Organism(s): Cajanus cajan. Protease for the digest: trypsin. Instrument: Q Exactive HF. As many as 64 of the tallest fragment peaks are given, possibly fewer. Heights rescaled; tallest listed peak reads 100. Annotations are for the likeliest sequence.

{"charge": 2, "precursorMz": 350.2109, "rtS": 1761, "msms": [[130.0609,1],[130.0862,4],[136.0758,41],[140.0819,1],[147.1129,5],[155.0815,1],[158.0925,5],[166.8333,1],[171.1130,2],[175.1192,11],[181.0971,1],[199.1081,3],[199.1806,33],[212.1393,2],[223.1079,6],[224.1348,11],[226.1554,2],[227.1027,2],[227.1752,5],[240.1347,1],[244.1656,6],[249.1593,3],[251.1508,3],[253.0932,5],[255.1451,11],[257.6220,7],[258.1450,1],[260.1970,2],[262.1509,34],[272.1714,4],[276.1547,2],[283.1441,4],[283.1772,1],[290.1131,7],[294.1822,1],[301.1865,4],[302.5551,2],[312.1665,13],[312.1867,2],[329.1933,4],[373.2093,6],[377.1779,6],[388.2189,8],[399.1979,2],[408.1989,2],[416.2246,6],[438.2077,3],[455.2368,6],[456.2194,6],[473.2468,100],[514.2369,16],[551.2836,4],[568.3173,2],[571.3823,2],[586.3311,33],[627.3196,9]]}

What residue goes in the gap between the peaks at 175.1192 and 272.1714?
Between the peaks lies a gap of 97.0522, matching proline (P), for which the residue mass is 97.0528.

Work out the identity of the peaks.
y1 (175.1192); y2 (272.1714); y3 (329.1933); y4 (416.2246); y5 (473.2468); y6 (586.3311); b2 (227.1752); y1-NH3 (158.0925); y2-NH3 (255.1451); y3-NH3 (312.1665); y4-NH3 (399.1979); y5-H2O (455.2368); y5-NH3 (456.2194); y6-H2O (568.3173); a2 (199.1806); int GP (155.0815); int LG (171.1130); int LGS-H2O (240.1347); int LGS (258.1450)

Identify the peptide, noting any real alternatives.
LLGSGPR
How sure: 0.99

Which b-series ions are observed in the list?
b2.

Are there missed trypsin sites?
No site was missed.

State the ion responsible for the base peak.
Ion y5 is the peak at m/z 473.2468: the last 5 residues (GSGPR), charge 1+.